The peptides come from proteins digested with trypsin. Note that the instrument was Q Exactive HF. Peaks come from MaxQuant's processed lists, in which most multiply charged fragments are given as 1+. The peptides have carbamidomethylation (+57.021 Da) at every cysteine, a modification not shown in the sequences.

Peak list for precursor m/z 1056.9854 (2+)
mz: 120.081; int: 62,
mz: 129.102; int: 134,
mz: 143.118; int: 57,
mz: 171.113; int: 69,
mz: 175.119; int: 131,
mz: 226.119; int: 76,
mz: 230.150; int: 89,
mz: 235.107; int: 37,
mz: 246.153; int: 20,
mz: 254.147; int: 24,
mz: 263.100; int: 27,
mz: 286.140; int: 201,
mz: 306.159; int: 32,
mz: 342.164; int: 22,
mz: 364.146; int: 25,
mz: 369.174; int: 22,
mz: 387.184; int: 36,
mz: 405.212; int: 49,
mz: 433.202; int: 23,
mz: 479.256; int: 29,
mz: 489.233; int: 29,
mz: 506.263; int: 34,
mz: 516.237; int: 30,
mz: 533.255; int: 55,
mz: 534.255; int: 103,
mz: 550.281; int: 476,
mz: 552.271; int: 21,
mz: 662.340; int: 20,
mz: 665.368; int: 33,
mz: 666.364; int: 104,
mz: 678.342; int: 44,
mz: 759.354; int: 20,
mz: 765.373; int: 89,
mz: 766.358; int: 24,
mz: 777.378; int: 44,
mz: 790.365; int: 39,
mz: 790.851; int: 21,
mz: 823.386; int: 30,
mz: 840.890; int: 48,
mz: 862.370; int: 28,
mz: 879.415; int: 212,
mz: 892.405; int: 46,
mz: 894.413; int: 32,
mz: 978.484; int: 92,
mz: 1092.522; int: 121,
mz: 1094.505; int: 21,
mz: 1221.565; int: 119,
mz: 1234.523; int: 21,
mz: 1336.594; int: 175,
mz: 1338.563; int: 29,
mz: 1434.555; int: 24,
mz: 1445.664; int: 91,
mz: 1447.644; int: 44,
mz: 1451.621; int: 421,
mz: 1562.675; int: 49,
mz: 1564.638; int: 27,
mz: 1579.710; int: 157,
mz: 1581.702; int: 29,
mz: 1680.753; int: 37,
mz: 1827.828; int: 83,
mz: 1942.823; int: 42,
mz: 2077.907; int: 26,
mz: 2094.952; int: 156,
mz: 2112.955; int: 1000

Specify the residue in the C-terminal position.
Arginine (R).

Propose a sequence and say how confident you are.
- GLDFTKDDENVNSQPFMR	0.99

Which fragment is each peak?
120.081 is imm. F | 143.118 is a2 | 171.113 is b2 | 175.119 is y1 | 226.119 is int QP | 230.150 is int TK | 286.140 is b3 | 306.159 is y2 | 405.212 is a4 | 433.202 is b4 | 506.263 is a5 | 533.255 is y4-NH3 | 534.255 is b5 | 550.281 is y4 | 678.342 is y5 | 765.373 is y6 | 777.378 is b7 | 790.365 is y13(2+) | 840.890 is y14(2+) | 879.415 is y7 | 892.405 is b8 | 978.484 is y8 | 1092.522 is y9 | 1221.565 is y10 | 1336.594 is y11 | 1451.621 is y12 | 1562.675 is y13-NH3 | 1579.710 is y13 | 1680.753 is y14 | 1827.828 is y15 | 2112.955 is parent

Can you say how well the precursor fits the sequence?
The calculated m/z comes out at 1056.9864, for an error of -0.9 ppm.

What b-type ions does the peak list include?
b2, b3, b4, b5, b7 and b8.